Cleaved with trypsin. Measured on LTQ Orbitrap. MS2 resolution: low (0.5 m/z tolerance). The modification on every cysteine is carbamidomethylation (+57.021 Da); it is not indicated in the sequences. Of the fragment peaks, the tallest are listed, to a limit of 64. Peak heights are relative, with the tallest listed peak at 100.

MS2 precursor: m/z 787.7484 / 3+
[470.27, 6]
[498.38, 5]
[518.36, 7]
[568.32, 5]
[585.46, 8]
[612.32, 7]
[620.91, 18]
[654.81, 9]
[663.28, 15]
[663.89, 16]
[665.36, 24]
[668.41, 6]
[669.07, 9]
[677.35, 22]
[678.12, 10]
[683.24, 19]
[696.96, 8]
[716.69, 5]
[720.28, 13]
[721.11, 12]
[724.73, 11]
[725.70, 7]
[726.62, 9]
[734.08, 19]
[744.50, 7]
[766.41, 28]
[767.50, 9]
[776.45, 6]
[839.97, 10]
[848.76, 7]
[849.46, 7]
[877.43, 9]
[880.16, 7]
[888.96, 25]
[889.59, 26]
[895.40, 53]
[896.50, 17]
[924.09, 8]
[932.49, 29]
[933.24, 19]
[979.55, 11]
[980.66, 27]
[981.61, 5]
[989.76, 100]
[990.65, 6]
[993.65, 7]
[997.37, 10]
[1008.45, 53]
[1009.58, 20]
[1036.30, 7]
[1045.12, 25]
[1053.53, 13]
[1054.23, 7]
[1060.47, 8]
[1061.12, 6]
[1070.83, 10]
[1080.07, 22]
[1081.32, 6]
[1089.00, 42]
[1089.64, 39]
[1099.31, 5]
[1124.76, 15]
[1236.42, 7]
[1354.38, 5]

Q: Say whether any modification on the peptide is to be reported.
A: No, none to report.

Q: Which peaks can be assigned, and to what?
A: 989.76: y18++, 895.40: y8+, 1008.45: y9+, 1089.00: y20++, 932.49: y17++, 766.41: y7+, 888.96: y16++, 665.36: y6+, 677.35: b13++, 1009.58: y9+ 13C, 734.08: b14++, 683.24: y12++, 620.91: b12++, 896.50: y8+ 13C, 1124.76: y21++, 1053.53: y19++, 979.55: b18++ or b10-H2O+, 997.37: b10+, 726.62: y20+++, 877.43: y8-H2O+, 767.50: y7+ 13C, 585.46: b6+, 518.36: y5+, 470.27: a5+, 668.41: b13-H2O++, 568.32: b6-NH3+, 498.38: b5+

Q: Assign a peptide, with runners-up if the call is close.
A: LAAQNSPDSIKDIIETFNSLGK
Confidence: confident

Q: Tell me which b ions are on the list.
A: b5, b6, b10, b12, b13 and b14.